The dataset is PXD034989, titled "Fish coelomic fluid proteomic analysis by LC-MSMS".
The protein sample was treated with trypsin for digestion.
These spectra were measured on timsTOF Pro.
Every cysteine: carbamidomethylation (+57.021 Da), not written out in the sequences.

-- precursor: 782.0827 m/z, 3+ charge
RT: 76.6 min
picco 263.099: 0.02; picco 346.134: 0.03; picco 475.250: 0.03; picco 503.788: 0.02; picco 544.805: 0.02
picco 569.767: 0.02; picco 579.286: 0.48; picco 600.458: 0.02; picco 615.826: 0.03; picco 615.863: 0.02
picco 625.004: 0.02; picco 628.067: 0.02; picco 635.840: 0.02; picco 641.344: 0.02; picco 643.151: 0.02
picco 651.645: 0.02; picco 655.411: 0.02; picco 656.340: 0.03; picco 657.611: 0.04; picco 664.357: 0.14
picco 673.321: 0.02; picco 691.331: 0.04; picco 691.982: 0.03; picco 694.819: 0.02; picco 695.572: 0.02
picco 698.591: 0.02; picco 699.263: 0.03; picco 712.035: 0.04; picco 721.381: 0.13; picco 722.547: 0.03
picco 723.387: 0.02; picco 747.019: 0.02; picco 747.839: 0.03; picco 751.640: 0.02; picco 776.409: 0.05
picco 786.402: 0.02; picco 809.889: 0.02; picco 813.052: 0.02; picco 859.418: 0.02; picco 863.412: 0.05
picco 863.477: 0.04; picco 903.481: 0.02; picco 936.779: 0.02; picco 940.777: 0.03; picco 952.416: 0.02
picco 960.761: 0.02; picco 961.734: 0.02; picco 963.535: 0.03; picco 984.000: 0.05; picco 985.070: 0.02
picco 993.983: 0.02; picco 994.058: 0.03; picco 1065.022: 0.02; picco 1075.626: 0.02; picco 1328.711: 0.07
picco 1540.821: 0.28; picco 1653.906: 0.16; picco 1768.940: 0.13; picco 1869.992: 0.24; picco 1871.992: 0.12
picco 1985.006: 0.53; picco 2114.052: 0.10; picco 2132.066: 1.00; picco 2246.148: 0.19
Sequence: VLFDTDLVNPRPIVADPSYGR [firm]
Mods: none; Elemental formula: C106H166N28O32; Error: +1.7 ppm; Bonds covered: 11 of 20; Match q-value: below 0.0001; Neutral mass: 2343.226 Da
Interpreted peaks: 2132.066 [y19] | 1985.006 [y18] | 579.286 [y5] | 1540.821 [y14] | 1869.992 [y17] | 1653.906 [y15] | 664.357 [y12 2+] | 1768.940 [y16] | 721.381 [y13 2+] | 2114.052 [y19-H2O] | 776.409 [p-NH3 3+] | 984.000 [y18-H2O 2+] | 691.331 [b6] | 475.250 [b4] | 615.826 [y11 2+] | 635.840 [b11 2+] | 903.481 [b8] | 673.321 [b6-H2O] | 786.402 [b7-H2O]